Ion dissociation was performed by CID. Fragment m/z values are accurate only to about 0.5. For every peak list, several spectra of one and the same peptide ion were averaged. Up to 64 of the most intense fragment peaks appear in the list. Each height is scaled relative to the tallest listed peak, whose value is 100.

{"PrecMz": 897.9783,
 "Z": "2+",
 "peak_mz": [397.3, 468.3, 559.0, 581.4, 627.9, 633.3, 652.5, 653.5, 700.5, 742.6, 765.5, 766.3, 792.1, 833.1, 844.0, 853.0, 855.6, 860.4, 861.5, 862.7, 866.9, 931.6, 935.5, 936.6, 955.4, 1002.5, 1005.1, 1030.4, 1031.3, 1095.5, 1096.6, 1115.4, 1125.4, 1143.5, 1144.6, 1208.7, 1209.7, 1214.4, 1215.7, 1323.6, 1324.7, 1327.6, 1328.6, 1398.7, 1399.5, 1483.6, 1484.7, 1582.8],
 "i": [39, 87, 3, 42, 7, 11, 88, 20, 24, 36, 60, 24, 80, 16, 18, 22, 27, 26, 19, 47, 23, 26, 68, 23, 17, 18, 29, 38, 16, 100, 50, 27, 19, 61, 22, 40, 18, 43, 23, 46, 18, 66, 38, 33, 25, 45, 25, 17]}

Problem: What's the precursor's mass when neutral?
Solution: (m/z − 1.00728) × 2 = 1793.942 Da.

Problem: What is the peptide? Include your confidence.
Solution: VIVC[Carbamidomethyl]DIC[Carbamidomethyl]GLIAIASYK
ID confidence: 0.99

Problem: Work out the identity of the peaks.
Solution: 397.3 y3, 468.3 y4 or y9++, 559.0 a5, 581.4 y5, 652.5 y6, 653.5 y6 iso1, 700.5 b6, 742.6 y13++, 765.5 y7, 792.1 y14++, 860.4 b7, 935.5 y9, 936.6 y9 iso1, 1002.5 a9, 1030.4 b9, 1031.3 b9 iso1, 1095.5 y10, 1096.6 y10 iso1, 1125.4 b10-H2O, 1143.5 b10, 1144.6 b10 iso1, 1208.7 y11, 1209.7 y11 iso1, 1214.4 b11, 1323.6 y12, 1324.7 y12 iso1, 1327.6 b12, 1328.6 b12 iso1, 1398.7 b13, 1399.5 b13 iso1, 1483.6 y13, 1484.7 y13 iso1, 1582.8 y14

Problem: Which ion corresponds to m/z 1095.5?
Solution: You are looking at y10 at m/z 1095.5, which corresponds to the last 10 residues (CGLIAIASYK), charge 1+.

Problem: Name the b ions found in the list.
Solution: b6, b7, b9, b10, b11, b12 and b13.

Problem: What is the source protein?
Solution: DNA-directed RNA polymerase II subunit RPB2 (rpb2, Q02061), residues 1149 to 1164.